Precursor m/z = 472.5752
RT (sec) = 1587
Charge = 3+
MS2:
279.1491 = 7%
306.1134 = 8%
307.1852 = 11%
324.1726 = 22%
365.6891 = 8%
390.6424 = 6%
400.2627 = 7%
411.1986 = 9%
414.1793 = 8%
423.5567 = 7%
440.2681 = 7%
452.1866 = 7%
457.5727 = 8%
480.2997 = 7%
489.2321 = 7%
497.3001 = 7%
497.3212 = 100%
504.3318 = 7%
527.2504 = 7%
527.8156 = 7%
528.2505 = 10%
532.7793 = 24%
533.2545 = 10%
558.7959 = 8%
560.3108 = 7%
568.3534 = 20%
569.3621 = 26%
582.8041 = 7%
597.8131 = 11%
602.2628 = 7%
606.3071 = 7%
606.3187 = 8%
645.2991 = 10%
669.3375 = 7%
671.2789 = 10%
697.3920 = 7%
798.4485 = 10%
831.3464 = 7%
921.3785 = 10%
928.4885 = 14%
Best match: [Carbamidomethyl]-FFHETEAPRPK
Posterior probability: 85%
Mass error: +3.1 ppm
Explained intensity: 46%
Protein match: NADH dehydrogenase [ubiquinone] 1 alpha subcomplex subunit 6 (NDUFA6, P56556)
Observed mass: 1414.704 Da
Residues the ladder does not order: R9-K11
Identified fragments: {"y4": 497.3212, "y9²⁺": 532.7793, "a2": 324.1726, "y5": 568.3534, "y7": 798.4485, "int FHE": 414.1793, "y4-NH3": 480.2997, "y3": 400.2627, "y10²⁺": 606.3071, "y6": 697.3920, "b3": 489.2321}

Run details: Species: Homo sapiens. The sample: strain: FreeStyle 293-F; material: cells; treatment: glucagon (1-29); dose: 1 µM; time: 10 min. Digest: trypsin.